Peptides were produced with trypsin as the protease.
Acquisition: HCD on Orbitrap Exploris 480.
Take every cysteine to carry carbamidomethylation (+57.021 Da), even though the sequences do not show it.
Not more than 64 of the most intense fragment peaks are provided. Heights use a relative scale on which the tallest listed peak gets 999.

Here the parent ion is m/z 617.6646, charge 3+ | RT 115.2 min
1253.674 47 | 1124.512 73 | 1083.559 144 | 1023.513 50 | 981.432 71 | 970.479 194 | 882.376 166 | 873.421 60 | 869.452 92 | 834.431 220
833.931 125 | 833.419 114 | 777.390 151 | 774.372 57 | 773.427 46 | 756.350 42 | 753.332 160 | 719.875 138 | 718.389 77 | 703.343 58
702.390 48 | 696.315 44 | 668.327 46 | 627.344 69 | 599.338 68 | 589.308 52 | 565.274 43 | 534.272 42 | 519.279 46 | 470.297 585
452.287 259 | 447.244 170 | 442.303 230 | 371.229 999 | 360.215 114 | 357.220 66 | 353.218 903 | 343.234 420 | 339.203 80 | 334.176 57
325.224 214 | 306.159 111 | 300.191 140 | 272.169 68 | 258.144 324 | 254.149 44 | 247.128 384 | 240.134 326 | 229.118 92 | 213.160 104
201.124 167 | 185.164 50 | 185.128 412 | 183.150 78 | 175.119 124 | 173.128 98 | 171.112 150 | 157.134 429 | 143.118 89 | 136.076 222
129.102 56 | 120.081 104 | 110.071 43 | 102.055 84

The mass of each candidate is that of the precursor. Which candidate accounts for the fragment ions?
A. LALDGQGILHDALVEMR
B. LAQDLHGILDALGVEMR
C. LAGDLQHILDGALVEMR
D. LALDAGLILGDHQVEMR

A, that is, LALDGQGILHDALVEMR.

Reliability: 99%
Peak assignments: a2 at 157.13, b2 at 185.13, y15(2+) isotope at 834.43, y8 at 970.48, y14(2+) at 777.39, y9 at 1083.56, y13(2+) at 719.88, y15(2+) at 833.93, y1 at 175.12, y7 at 833.42, y2 at 306.16, y16(2+) at 869.45, imm. E at 102.06, y6 at 718.39, y11(2+) at 627.34, y11 at 1253.67, b15(2+) at 773.43, imm. H at 110.07, y4 at 534.27
Probable co-eluting peptide: TAETELEVVEGMQFDR, charge 3, m/z 618.62; its peaks: y4 at 565.27, y5 at 696.32, y6 at 753.33, b8 at 873.42, y7 at 882.38